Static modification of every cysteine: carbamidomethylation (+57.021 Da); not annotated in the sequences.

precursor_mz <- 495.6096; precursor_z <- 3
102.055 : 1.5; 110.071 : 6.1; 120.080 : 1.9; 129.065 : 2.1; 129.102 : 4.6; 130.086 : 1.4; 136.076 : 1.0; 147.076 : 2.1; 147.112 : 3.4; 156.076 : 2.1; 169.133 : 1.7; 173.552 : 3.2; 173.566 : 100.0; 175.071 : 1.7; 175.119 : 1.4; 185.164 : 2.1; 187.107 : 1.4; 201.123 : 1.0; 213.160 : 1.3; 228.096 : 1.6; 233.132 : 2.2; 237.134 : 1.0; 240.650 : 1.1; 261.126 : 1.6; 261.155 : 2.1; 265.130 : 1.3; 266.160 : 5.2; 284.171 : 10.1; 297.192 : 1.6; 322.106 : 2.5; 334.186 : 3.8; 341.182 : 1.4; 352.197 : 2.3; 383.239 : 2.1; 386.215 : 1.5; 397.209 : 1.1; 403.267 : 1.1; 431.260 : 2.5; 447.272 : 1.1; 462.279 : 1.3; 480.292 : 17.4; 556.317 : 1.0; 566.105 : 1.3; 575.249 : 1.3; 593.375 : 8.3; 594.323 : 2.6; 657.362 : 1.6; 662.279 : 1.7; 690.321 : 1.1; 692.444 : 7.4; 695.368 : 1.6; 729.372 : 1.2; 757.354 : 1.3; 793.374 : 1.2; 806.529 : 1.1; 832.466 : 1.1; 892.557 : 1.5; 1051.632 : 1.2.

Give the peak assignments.
147.112  y1 +K
284.171  y2 +H
383.239  y3 +V
480.292  y4 +P
240.650  y4++
593.375  y5 +L
297.192  y5++
692.444  y6 +V
403.267  y7++ +L
892.557  y8 +S
175.071  b2 +SS
322.106  b3 +M[Oxidation]
793.374  b8
129.102  y1-H2O
130.086  y1-NH3
266.160  y2-H2O
462.279  y4-H2O
575.249  b6-H2O
662.279  b7-H2O
729.372  b8-CH4SO
147.076  a2
334.186  internal-PVH
447.272  internal-LPVH
110.071  immonium H

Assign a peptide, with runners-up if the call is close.
1. SSM[Oxidation]LGTSLVLPVHK | confident

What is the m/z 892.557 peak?
Ion y8 is the peak at m/z 892.557: the last 8 residues (SLVLPVHK), charge 1+.

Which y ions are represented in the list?
y1, y2, y3, y4, y5, y6, y7 and y8.